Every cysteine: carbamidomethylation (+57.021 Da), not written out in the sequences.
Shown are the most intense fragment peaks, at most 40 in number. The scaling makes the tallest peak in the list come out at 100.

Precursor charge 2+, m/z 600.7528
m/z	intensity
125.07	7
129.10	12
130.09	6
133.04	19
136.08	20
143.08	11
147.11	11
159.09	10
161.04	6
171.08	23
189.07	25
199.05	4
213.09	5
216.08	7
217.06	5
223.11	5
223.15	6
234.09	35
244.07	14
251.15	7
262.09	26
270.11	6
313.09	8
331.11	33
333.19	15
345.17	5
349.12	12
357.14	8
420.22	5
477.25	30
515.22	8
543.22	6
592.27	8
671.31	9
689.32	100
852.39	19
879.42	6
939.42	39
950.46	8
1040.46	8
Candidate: CTSYPDGSWK
Match confidence: 99%
Modifications: only the fixed ones | Error: -0.6 ppm | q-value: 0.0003 | Measured neutral mass: 1199.491 Da
Annotation: y1 at 147.11 | y2 at 333.19 | y3 at 420.22 | y4 at 477.25 | y5 at 592.27 | y6 at 689.32 | y6^2 at 345.17 | y7 at 852.39 | y8 at 939.42 | y9 at 1040.46 | b2 at 262.09 | b3 at 349.12 | y1-H2O at 129.10 | y1-NH3 at 130.09 | y6-H2O at 671.31 | b2-H2O at 244.07 | b3-H2O at 331.11 | a1 at 133.04 | a2 at 234.09 | internal PD at 213.09 | internal PDG at 270.11 | internal PDGS at 357.14 | internal PDGSW at 543.22 | Y immonium at 136.08 | W immonium at 159.09

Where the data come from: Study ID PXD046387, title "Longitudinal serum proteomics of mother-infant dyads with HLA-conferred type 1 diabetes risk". Sample from Homo sapiens. The sample: material: cord blood serum; clinical group: HLA-conferred type 1 diabetes risk; time: birth. Digestion protease: trypsin. Recorded with HCD fragmentation (instrument: Q Exactive HF).